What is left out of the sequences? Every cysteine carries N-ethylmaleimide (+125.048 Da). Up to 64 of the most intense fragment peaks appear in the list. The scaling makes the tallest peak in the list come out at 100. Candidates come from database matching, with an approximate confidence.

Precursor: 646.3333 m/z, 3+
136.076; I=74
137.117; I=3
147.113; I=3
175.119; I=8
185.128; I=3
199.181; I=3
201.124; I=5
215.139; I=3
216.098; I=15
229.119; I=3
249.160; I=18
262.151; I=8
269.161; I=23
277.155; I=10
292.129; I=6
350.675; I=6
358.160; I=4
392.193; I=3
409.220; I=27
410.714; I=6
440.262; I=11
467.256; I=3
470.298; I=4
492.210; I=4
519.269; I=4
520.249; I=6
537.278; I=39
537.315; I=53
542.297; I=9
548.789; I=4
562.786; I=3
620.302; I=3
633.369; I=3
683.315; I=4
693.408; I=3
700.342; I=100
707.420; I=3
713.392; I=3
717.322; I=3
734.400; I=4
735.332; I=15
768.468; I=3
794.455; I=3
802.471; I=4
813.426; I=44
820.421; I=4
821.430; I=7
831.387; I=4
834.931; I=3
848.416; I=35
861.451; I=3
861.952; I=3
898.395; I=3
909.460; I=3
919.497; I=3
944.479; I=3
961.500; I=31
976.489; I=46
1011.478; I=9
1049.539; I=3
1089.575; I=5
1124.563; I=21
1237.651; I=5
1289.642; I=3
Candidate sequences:
- TNFEKDIIYLYQFSR (very strong, 99%)
Mods: none; Bonds covered: 12 of 14; Source protein: Failed axon connections (fax, Q95RI5); Residues: 99-113; Species: Drosophila melanogaster; Precursor neutral mass: 1935.978 Da; Order not fixed by the main ion series: T1-N2, F3-E4
Marked peaks: imm. Y = 136.076 | y(1) = 175.119 | int DI-CO = 201.124 | b(2) = 216.098 | int DI = 229.119 | int IY-CO = 249.160 | y(2) = 262.151 | int IY = 277.155 | int YQ = 292.129 | y(5)^2+ = 350.675 | y(3)-NH3 = 392.193 | y(3) = 409.220 | int KDII = 470.298 | b(4) = 492.210 | y(4)-H2O = 519.269 | y(4)-NH3 = 520.249 | y(4) = 537.278 | b(9)^2+ = 562.786 | b(5) = 620.302 | y(5)-NH3 = 683.315 | y(5) = 700.342 | b(6)-H2O = 717.322 | b(6) = 735.332 | y(6) = 813.426 | a(7) = 820.421 | b(7)-NH3 = 831.387 | b(7) = 848.416 | y(13)^2+ = 861.451 | y(13)^2+ isotope = 861.952 | y(14)-H2O^2+ = 909.460 | b(8)-NH3 = 944.479 | b(8) = 961.500 | y(7) = 976.489 | y(8) = 1089.575 | b(9) = 1124.563 | b(10) = 1237.651

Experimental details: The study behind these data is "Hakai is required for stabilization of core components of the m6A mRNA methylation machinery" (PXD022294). organism=Drosophila melanogaster. Recorded for this sample: strain: S2R+; material: cells; silac mix: Hakai knockdown (heavy) vs lacZ control knockdown (light), forward. Digestion was done with trypsin. For these measurements the instrument was Q Exactive Plus and fragmentation was done by HCD.